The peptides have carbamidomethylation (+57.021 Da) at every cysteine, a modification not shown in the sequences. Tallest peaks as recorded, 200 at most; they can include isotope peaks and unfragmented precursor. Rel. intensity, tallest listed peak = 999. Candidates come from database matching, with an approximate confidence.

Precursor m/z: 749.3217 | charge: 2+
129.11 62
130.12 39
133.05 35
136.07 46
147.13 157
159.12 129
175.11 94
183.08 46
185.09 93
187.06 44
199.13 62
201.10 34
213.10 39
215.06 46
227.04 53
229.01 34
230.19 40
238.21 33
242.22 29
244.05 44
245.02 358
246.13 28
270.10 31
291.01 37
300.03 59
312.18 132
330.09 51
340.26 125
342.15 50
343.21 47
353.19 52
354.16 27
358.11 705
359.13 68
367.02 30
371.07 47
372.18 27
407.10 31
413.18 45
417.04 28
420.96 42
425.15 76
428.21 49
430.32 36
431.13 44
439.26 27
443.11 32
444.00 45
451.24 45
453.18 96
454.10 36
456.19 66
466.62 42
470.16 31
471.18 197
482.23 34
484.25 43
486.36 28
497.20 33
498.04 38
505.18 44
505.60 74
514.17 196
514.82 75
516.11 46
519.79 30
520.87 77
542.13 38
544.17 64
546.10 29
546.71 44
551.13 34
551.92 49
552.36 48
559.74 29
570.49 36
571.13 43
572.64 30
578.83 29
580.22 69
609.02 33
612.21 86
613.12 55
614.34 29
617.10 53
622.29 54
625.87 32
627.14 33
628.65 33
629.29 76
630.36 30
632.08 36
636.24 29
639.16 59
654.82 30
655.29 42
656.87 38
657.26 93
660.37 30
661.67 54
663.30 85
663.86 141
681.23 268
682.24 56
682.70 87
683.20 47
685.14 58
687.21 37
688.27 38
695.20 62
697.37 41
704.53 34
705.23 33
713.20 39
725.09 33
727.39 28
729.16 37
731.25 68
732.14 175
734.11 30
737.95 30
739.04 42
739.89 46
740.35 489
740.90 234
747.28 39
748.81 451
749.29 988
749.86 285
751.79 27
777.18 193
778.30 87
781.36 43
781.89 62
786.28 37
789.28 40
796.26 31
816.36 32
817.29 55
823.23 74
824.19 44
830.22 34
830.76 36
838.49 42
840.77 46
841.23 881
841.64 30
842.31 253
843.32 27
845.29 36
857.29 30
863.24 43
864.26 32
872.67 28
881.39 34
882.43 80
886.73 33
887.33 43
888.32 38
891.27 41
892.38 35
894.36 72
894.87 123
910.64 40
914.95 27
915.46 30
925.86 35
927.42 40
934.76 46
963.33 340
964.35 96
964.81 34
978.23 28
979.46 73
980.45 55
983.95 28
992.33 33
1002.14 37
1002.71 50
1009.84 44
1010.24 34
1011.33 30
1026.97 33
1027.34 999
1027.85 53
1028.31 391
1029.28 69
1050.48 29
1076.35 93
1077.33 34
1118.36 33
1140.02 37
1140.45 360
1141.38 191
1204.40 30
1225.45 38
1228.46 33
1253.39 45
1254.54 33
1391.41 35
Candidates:
#1 EDILWCTEM(ox)ER, probability 0.99
Error: +0.9 ppm
Intensity explained: 34%
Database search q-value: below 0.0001
Protein: DNA (cytosine-5)-methyltransferase 3A (Dnmt3a, O88508)
Protein positions: 852-862
Organism: Mus musculus
Precursor neutral mass: 1496.629 Da
Stretches of unproven order: E1-D2, M9-E10
Annotation: imm W = 159.12; y1 = 175.11; b2-H2O = 227.04; b2 = 245.02; a3 = 330.09; b3 = 358.11; b3 isotope = 359.13; y3 = 451.24; b4-H2O = 453.18; b4-H2O isotope = 454.10; b4 = 471.18; y7^2 = 514.17; y4 = 580.22; b5 = 657.26; y5-H2O = 663.30; y5 = 681.23; y5 isotope = 682.24; prec-H2O^2 = 740.35; b6 = 817.29; y6-H2O = 823.23; y6 = 841.23; y7 = 1027.34; y8 = 1140.45; y8 isotope = 1141.38

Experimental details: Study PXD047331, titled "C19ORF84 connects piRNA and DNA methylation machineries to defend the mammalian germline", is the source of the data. The sample was obtained from Mus musculus. The peptides result from digestion with trypsin. Instrument: Orbitrap Fusion Lumos; fragmentation: HCD. Fragment tolerance: 0.5 m/z.